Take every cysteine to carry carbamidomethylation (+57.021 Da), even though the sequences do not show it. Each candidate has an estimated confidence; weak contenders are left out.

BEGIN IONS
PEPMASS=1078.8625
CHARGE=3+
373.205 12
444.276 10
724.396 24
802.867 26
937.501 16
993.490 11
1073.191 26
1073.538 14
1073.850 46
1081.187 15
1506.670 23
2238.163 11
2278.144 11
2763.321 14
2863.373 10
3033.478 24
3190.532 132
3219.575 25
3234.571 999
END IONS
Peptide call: TTGIVLDSGDGVTHNVPIYEGYALPHAIMR plus a potassium ion in place of a proton (+37.956 Da), site not determined (40%)
Peak annotations: y6 724.396; y20 2238.163; y25 2763.321; b4 373.205; b16(2+) 802.867; p-17(3+) 1073.191; p 3234.571

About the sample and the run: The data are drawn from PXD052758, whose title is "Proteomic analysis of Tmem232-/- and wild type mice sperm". Biological source: Mus musculus. Protease: trypsin. The measurements were made on timsTOF Pro. Multiply charged fragments may be listed at their singly charged m/z, since the data were charge-deconvoluted.